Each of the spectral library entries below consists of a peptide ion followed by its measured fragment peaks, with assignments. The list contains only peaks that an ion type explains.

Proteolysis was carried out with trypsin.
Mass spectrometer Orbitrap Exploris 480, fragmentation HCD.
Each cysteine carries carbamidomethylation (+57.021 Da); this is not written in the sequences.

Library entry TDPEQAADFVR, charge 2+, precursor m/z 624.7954
[120.080, 11] immonium F / [158.091, 4] y1-NH3 / [175.118, 24] y1 / [189.086, 25] a2
[217.080, 14] b2 / [274.185, 2] y2 / [355.160, 17] int(PEQ) / [394.704, 7] y7-H2O++
[404.227, 4] y3-NH3 / [421.251, 15] y3 / [426.197, 4] int(PEQA) / [468.224, 4] y8++
[507.754, 8] y9-H2O++ / [508.241, 14] y9-NH3++ / [516.756, 100] y9++ / [536.278, 8] y4
[607.317, 31] y5 / [678.353, 54] y6 / [789.389, 14] y7-NH3 / [806.409, 58] y7
[935.453, 34] y8 / [1032.502, 36] y9
Conf.: 99%

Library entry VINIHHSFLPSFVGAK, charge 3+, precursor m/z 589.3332
[120.080, 59] immonium F / [129.100, 28] y1-H2O / [130.086, 14] y1-NH3 / [147.111, 27] y1
[185.163, 100] a2 / [200.138, 8] y2-H2O / [201.120, 9] y2-NH3 / [213.157, 23] b2
[218.147, 19] y2 / [275.168, 19] y3 / [327.197, 12] b3 / [353.197, 32] y7++
[365.189, 24] int(NIH) / [465.742, 12] b8-H2O++ / [474.749, 10] b8++ / [521.295, 9] y5
[522.296, 23] b9-H2O++ / [595.321, 13] y11++ / [608.331, 15] y6 / [655.335, 10] y12-NH3++
[663.841, 17] y12++ / [664.342, 20] y12++ 13C / [705.387, 87] y7 / [768.894, 13] y14-NH3++
[777.411, 42] y14++ / [818.453, 13] y8 / [833.943, 14] y15++ / [834.448, 21] y15++ 13C
[920.503, 9] a8 / [931.479, 9] b8-NH3 / [948.491, 13] b8 / [1052.559, 24] y10
[1061.566, 10] b9 / [1189.628, 25] y11
Conf.: 99%

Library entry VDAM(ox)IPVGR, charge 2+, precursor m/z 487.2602
[158.091, 4] y1-NH3 / [175.118, 11] y1 / [187.107, 13] a2 / [197.127, 4] int(PV)
[214.635, 4] y4++ / [215.100, 23] b2 / [219.078, 20] int(AM(ox)) / [232.139, 5] y2
[286.138, 17] b3 / [334.105, 9] int(DAM(ox)) / [415.164, 5] b4-H2O / [428.258, 100] y4
[433.172, 15] b4 / [455.258, 11] p-CH4SO++ / [541.343, 37] y5 / [688.374, 11] y6
[695.417, 14] y7-CH4SO / [759.420, 23] y7 / [810.442, 7] y8-CH4SO / [874.433, 18] y8
Conf.: 99%

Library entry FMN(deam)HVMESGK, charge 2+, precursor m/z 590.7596
[120.080, 71] immonium F / [129.101, 49] y1-H2O / [130.085, 18] y1-NH3 / [147.112, 48] y1
[204.133, 13] y2 / [251.119, 92] a2 / [291.166, 27] y3 / [394.186, 17] y7++
[402.194, 9] y4-H2O / [420.205, 14] y4 / [442.696, 28] y8-H2O++ / [451.703, 42] y8++
[508.216, 14] y9-H2O++ / [517.222, 33] y9++ / [531.197, 16] b4 / [551.247, 46] y5
[630.266, 9] b5 / [650.315, 52] y6 / [787.364, 22] y7 / [884.388, 14] y8-H2O
[902.394, 100] y8 / [1033.442, 15] y9
Conf.: 99%

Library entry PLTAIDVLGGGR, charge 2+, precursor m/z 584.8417
[173.090, 5] int(TA) / [175.118, 17] y1 / [183.148, 68] a2 / [211.142, 40] b2
[312.189, 16] b3 / [346.182, 14] y4 / [383.227, 15] b4 / [459.263, 15] y5
[527.303, 6] y11-H2O++ / [558.328, 28] y6 / [575.826, 12] p-H2O++ / [673.358, 45] y7
[786.437, 33] y8 / [857.469, 42] y9 / [958.523, 100] y10 / [1071.611, 21] y11
Conf.: 90%